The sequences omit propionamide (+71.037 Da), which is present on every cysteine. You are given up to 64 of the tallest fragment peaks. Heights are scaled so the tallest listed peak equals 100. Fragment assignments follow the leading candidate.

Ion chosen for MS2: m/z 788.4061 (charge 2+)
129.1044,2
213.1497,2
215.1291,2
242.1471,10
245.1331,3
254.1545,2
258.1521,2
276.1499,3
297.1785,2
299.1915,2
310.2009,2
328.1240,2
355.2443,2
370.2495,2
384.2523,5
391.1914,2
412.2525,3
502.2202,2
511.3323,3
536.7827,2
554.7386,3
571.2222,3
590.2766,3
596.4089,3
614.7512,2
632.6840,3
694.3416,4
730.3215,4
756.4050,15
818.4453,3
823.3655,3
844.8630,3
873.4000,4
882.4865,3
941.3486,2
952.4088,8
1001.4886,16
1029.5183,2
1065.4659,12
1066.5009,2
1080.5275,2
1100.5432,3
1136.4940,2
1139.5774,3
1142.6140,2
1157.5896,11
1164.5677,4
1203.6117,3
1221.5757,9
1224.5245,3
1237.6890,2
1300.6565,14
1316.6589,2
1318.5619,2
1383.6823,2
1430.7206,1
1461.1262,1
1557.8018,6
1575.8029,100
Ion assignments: 276.1499: y2, 823.3655: y6, 952.4088: y7, 1164.5677: y9, 1221.5757: y10, 242.1471: b3, 412.2525: b5, 511.3323: b6, 882.4865: b9, 1029.5183: b10, 1300.6565: b12, 1001.4886: y8-CH4SO, 1316.6589: y11-H2O, 1430.7206: y12-NH3, 756.4050: precursor-CH4SO++, 1575.8029: precursor
Proposed sequence: AGLLGVLEEM(+15.99)RDEK
Confidence: almost certain, 99%
Mods: oxidation on M10
Mass error: +0.2 ppm
Share of listed intensity explained: 61%
Cleavages seen: 9 of 13
Measured neutral mass: 1574.798 Da

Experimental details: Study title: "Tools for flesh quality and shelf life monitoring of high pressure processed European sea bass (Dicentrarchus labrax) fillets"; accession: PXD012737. The biological source of the sample is Dicentrarchus labrax. Experimental condition: run type: pooled QC. Enzymatic digestion was performed using trypsin. The instrument used was TripleTOF 5600.